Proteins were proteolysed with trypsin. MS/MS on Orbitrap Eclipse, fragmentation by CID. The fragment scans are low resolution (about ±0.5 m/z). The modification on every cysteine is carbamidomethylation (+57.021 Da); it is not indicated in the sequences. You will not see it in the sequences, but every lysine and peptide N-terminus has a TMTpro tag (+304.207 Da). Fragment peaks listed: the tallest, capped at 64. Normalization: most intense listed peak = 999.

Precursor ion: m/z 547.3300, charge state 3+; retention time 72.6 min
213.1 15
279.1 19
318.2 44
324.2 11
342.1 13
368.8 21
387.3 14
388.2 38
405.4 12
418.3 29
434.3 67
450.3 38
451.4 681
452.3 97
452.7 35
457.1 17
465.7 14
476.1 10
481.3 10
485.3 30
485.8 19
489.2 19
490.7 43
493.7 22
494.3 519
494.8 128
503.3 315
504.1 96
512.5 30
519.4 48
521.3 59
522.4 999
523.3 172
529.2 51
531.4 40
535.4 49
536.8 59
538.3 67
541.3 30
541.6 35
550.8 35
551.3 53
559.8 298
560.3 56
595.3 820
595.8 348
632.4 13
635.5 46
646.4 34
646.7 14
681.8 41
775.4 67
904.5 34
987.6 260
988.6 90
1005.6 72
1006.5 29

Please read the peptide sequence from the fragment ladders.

From precursor m/z 547.3300 and charge 3+, the neutral mass comes to 1638.968 Da.

Here is the y series, read from the C-terminus and starting from water plus a proton (19.018):
y1 451.4: +432.4 = K(+304.21)
y2 522.4: +71.0 = A
y3 635.5: +113.1 = L/I
From the last y ion to the whole peptide (MH+): 1004.5 = unidentified residues

The b-ion series, read from the N-terminus, with a start of 1.007 (one proton):
b1 418.3: +417.3 = L/I with the terminal +304.21
b2 531.4: +113.1 = L/I
b3 646.4: +115.0 = D
b4 775.4: +129.0 = E
b5 904.5: +129.1 = E
b6 1005.6: +101.1 = T
End of the b ladder to MH+ - H2O: 616.4 = unidentified residues

Peptide matched to the spectrum: IIDEETLAK, computed mass 1638.969 Da. The masses do not tell L from I, so that choice is not read from the ladders.

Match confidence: 0.99
Assignments: y3²⁺ at 318.2, y4²⁺ at 368.8, b4²⁺ at 388.2, b1 at 418.3, y1-NH3 at 434.3, y1 at 451.4, y1 13C at 452.3, b5²⁺ at 452.7, b6-H2O²⁺ at 494.3, b6²⁺ or a2 at 503.3, y2 at 522.4, y2 13C at 523.3, b2 at 531.4, b7²⁺ at 559.8, b8²⁺ at 595.3, y3 at 635.5, b3 at 646.4, b4 at 775.4, b5 at 904.5, b6-H2O at 987.6, b6-H2O 13C at 988.6, b6 at 1005.6, b6 13C at 1006.5